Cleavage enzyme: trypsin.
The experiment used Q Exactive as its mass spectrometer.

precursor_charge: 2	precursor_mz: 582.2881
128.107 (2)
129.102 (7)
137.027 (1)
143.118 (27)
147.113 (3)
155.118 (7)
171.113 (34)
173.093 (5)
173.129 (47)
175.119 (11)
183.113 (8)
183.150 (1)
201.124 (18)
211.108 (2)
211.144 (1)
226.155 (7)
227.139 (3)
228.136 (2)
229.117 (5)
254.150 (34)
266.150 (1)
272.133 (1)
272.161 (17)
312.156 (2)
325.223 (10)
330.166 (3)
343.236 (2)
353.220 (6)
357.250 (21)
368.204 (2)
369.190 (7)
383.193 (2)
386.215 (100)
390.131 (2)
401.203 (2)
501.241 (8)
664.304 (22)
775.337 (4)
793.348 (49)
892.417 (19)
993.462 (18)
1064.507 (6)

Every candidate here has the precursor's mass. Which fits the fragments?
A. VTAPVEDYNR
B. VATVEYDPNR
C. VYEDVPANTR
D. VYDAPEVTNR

Selected: B, VATVEYDPNR. Match counts for b and y ions: 5 for A, 10 for B, 2 for C and 2 for D.

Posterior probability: 0.99
Peak assignments: 143.118 = a_2, 171.113 = b_2, 173.093 = int AT, 173.129 = int TV-CO, 175.119 = y_1, 183.113 = int TV-H2O, 201.124 = int TV, 211.108 = int VE-H2O, 229.117 = int VE, 254.150 = b_3-H2O, 272.133 = y_2-NH3, 272.161 = b_3, 312.156 = int TVE-H2O, 330.166 = int TVE, 353.220 = b_4-H2O, 368.204 = y_3-H2O, 369.190 = y_3-NH3, 386.215 = y_3, 401.203 = int ATVE, 501.241 = y_4, 664.304 = y_5, 775.337 = y_6-H2O, 793.348 = y_6, 892.417 = y_7, 993.462 = y_8, 1064.507 = y_9